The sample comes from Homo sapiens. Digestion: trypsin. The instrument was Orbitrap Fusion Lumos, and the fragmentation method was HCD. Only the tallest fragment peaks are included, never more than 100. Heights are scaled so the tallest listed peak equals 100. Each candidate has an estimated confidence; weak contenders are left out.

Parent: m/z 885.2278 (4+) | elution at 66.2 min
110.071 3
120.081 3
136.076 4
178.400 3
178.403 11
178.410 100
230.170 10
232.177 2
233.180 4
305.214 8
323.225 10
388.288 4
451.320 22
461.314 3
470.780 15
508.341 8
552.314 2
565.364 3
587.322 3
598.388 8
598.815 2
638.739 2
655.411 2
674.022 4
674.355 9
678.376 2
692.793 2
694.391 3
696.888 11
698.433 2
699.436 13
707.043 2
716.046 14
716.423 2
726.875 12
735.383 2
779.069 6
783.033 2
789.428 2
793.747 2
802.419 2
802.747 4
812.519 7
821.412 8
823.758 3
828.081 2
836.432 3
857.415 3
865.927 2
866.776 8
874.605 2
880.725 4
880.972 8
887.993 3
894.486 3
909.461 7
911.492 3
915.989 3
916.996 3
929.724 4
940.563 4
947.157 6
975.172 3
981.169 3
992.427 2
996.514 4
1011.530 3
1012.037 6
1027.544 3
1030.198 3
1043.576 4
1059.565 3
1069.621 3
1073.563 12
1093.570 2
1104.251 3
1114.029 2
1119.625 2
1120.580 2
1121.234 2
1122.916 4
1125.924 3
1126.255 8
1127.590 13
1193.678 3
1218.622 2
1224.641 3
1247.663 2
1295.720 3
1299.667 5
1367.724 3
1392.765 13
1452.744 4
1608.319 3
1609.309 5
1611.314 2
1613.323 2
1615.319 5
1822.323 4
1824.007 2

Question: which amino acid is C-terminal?
Lysine (K)

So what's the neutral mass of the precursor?
The neutral mass is 3536.882 Da, from (m/z − 1.00728) × 4.

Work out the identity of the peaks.
y1 451.32
y2 598.39
y3 699.44
y4 812.52
y6 1069.62
y8 1295.72
y9 1392.77
y9++ 696.89
y12++ 1043.58
b1 461.31
b6++ 470.78
b7++ 552.31
b10 1452.74
b10++ 726.88
b12++ 857.42
b13++ 1073.56
b13+++ 716.05
b16+++ 823.76
b17++ 1299.67
b17+++ 866.78
b18+++ 909.46
b19+++ 947.16
p-H2O++++ 880.73
p-NH3++++ 880.97
TC(cam)K(tmtpro) internal 694.39
imm. F 120.08
imm. Y 136.08
whole tag 305.21

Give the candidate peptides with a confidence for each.
(tmtpro)-RPPGLDYSFDTC(cam)K(tmtpro)PPEEQLTFK(tmtpro) [99%]

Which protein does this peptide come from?
Fibroblast growth factor receptor 3 (FGFR3, P22607), residues 571 to 592.

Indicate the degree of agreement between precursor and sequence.
Computed m/z 885.2272, giving +0.7 ppm error.

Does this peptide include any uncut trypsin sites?
There are none.

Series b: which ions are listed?
b1, b6, b7, b10, b12, b13, b16, b17, b18 and b19.